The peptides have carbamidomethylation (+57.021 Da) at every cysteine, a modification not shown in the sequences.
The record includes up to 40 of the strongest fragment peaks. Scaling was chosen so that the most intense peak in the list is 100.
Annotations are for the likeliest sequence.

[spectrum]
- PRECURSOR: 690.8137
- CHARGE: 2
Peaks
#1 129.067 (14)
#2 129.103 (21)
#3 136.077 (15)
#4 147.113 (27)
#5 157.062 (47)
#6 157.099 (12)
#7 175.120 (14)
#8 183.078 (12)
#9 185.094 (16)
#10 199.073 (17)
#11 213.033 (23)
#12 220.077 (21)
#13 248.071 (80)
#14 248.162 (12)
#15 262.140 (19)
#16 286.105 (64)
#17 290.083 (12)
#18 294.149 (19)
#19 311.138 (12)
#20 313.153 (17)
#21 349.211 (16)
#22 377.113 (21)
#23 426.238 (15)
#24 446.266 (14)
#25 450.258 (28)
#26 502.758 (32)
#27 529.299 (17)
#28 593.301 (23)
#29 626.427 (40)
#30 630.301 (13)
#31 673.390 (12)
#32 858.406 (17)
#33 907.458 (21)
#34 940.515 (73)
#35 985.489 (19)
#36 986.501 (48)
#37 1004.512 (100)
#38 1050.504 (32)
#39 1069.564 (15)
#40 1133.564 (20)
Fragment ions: y1-H2O (129.103), y1 (147.113), internal PS-CO (157.099), internal PS (185.094), a2 (220.077), b2 (248.071), y2 (262.140), internal CE (290.083), internal PSQ (313.153), b3 (377.113), y4 (446.266), y9++ (502.758), y5-CH4SO (529.299), y5 (593.301), y8 (907.458), y9-CH4SO (940.515), y9-H2O (986.501), y9 (1004.512), y10 (1133.564)
Best match: SCEPSQVM(+15.99)ALDK
Posterior probability: 0.99
Modifications: oxidation on M8; Elemental formula: C55H93N15O22S2; Calculated mass: 1379.6061 Da; Precursor mass error: +4.9 ppm; Cleavages seen: 7 of 11; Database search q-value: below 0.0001; Residues whose order the peaks leave open: S1-C2, S5-V7, A9-L10

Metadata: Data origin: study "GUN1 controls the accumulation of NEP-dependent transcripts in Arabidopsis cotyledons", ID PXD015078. organism=Arabidopsis thaliana. Sample details: strain: Col-0; genotype: wild type; material: seedlings (cotyledons); treatment: lincomycin; time: 6 days after sowing; extract: soluble protein fraction. The protease used was trypsin. The mass spectrometer used for acquisition was Q Exactive.